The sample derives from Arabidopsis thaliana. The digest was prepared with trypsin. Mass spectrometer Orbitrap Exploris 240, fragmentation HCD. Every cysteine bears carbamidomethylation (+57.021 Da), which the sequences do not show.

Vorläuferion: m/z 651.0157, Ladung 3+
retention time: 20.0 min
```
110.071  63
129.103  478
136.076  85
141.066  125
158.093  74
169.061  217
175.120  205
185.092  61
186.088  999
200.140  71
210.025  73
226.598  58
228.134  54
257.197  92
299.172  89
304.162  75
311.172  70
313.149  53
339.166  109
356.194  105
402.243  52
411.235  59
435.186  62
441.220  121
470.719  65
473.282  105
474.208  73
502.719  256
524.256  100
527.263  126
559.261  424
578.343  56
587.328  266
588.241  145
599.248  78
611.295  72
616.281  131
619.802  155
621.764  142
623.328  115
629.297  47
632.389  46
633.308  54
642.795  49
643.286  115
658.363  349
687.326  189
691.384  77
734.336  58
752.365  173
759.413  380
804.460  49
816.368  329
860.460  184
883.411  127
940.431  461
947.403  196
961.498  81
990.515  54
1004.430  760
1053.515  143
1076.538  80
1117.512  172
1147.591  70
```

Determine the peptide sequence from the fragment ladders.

The neutral mass calculated from the precursor m/z 651.0157 and charge 3+ is 1950.025 Da.

y fragments, read from the C-terminus, starting with one water and one proton (19.018):
y1 175.120: +156.102 = R
y3 402.243: +227.123 = tentatively A + R, or L/I + N, or Q + V, order unknown
y4 473.282: +71.039 = A
y5 587.328: +114.046 = N
y6 658.363: +71.035 = A
y7 759.413: +101.050 = T
y8 860.460: +101.047 = T
y9 961.498: +101.038 = T
y10 1076.538: +115.040 = D
y11 1147.591: +71.053 = A
Remainder from the last y ion to MH+: 803.44 = a stretch that the mass alone does not identify

The b-ion series, read from the N-terminus, with a start of 1.007 (one proton):
b2 257.197: +256.190 = maybe K + K
b(n) 691.384: +434.187 = a stretch that the mass alone does not identify
b(n) 804.460: +113.076 = L/I
b(n) 990.515: +186.055 = tentatively A + D, or E + G, order unknown

That gives (256.190 Da)(434.187 Da)LADTTTANA(227.123 Da)R; these steps do not settle the rest. L = Leu or Ile.

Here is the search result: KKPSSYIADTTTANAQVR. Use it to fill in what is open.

- KK: calculated 256.190, observed 256.190
- PSSY: calculated 434.180, observed 434.187
- QV: calculated 227.127, observed 227.123
Calculated mass 1950.017 Da; observed 1950.025 Da.

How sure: 99%
Peaks accounted for: y(1) 175.120, y(3) 402.243, y(4) 473.282, y(5) 587.328, y(6) 658.363, y(7) 759.413, y(8) 860.460, y(9) 961.498, y(10) 1076.538, y(11) 1147.591, b(2) 257.197, b(2) 2+ 129.103, b(6) 691.384, b(7) 804.460, b(9) 990.515, y(1)-NH3 158.093, int(AQV) 299.172, int(PSSY) 435.186, imm Y 136.076